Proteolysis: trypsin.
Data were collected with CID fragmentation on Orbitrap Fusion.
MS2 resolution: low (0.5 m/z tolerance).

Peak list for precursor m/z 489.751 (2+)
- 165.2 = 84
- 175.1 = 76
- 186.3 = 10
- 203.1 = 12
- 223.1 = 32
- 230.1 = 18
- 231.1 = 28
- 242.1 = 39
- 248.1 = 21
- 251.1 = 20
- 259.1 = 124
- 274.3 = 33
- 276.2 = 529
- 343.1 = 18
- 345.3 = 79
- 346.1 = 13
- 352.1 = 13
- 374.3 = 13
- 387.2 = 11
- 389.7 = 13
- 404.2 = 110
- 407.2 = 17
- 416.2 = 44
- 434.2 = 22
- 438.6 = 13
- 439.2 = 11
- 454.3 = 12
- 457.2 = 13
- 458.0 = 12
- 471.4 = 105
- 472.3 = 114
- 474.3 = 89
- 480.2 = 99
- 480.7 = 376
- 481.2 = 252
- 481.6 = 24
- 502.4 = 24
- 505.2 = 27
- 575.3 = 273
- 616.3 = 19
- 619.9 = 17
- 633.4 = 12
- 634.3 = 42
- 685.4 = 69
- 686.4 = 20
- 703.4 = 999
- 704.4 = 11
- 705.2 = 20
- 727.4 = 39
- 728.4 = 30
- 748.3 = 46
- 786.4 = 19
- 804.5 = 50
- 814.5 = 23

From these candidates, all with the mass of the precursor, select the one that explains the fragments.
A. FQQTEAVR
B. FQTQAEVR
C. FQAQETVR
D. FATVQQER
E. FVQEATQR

Candidate A. Series b and y, matched ions: 14 for A, 10 for B, 8 for C, 3 for D and 5 for E.

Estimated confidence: 0.99
What each peak is: {"175.1": "y1", "274.3": "y2", "345.3": "y3", "474.3": "y4", "575.3": "y5", "703.4": "y6", "416.2": "y7++", "276.2": "b2", "404.2": "b3", "505.2": "b4", "634.3": "b5", "804.5": "b7", "685.4": "y6-H2O", "814.5": "y7-NH3", "259.1": "b2-NH3", "248.1": "a2", "480.7": "prec-H2O++", "704.4": "y6 M+1"}